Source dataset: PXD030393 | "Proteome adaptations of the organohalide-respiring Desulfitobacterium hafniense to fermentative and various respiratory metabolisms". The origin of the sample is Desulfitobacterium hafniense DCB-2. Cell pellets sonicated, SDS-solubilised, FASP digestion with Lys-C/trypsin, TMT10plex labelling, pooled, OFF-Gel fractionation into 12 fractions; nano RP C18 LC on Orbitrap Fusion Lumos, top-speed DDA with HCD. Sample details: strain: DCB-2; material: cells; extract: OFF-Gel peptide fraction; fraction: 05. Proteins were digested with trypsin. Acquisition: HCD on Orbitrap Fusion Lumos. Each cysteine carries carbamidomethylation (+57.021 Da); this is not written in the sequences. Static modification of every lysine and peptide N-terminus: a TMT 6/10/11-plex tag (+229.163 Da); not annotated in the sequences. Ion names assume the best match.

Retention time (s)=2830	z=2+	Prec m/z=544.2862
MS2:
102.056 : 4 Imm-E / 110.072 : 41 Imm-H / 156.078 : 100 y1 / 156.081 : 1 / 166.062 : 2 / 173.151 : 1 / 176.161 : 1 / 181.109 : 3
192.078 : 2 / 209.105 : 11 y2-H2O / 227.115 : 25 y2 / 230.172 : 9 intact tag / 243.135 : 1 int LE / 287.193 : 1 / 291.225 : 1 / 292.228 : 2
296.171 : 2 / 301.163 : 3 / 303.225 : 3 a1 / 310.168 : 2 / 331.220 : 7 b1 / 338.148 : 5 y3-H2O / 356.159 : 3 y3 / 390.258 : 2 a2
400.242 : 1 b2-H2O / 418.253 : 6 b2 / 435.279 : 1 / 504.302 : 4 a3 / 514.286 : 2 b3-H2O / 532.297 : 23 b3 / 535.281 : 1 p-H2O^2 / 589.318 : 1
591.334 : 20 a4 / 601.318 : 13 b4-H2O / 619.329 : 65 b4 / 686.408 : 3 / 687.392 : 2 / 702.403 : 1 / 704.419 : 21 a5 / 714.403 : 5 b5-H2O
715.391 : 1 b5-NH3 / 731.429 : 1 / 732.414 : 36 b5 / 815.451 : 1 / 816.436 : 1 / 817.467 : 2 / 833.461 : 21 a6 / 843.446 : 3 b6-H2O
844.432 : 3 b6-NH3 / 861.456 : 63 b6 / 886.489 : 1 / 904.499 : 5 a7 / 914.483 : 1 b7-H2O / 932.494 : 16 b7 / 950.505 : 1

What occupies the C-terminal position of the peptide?
Histidine, symbol H.

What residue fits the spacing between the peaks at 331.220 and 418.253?
Delta = 87.033; match: serine (S) (residue mass 87.032).

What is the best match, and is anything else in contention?
TSNSLEAH
Conf.: very high

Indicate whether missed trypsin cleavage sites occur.
None present.

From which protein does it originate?
Pyruvate, phosphate dikinase (Dhaf_4251, B8FUI7), residues 308 to 315.

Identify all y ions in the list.
y1, y2 and y3.